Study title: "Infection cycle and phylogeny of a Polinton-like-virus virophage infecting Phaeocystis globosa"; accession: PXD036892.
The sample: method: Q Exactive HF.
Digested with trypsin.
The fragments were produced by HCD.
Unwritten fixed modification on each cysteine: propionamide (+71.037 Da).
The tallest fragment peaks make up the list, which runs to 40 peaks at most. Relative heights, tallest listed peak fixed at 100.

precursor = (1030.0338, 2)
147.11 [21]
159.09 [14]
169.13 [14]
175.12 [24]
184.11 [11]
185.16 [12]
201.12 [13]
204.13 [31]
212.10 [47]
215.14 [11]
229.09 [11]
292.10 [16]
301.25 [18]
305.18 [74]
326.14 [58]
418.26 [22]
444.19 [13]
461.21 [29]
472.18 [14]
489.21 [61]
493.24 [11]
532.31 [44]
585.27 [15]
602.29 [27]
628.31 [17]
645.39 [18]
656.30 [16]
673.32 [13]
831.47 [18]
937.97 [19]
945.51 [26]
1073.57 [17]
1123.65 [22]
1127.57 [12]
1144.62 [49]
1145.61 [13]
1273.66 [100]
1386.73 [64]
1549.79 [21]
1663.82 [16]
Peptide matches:
1. LAPNNYIEAQNWLNITGK - high, 99%
Modifications: none | Formula: C93H143N25O28 | Precursor error: -0.2 ppm | Intensity explained: 79% | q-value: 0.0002 | Precursor neutral mass: 2058.053 Da | Stretches of unproven order: L1-A2, P3-N4
Peak assignments:
147.11 [21] <y1>
159.09 [14] <immonium W>
169.13 [14] <unassigned>
175.12 [24] <unassigned>
184.11 [11] <int PN-CO>
185.16 [12] <unassigned>
201.12 [13] <unassigned>
204.13 [31] <y2>
212.10 [47] <int PN>
215.14 [11] <int IT>
229.09 [11] <int NN>
292.10 [16] <unassigned>
301.25 [18] <unassigned>
305.18 [74] <y3>
326.14 [58] <int PNN>
418.26 [22] <y4>
444.19 [13] <unassigned>
461.21 [29] <unassigned>
472.18 [14] <unassigned>
489.21 [61] <int PNNY>
493.24 [11] <b5-NH3>
532.31 [44] <y5>
585.27 [15] <unassigned>
602.29 [27] <int PNNYI>
628.31 [17] <unassigned>
645.39 [18] <y6>
656.30 [16] <b6-NH3>
673.32 [13] <b6>
831.47 [18] <y7>
937.97 [19] <y16^2>
945.51 [26] <y8>
1073.57 [17] <y9>
1123.65 [22] <unassigned>
1127.57 [12] <y10-NH3>
1144.62 [49] <y10>
1145.61 [13] <unassigned>
1273.66 [100] <y11>
1386.73 [64] <y12>
1549.79 [21] <y13>
1663.82 [16] <y14>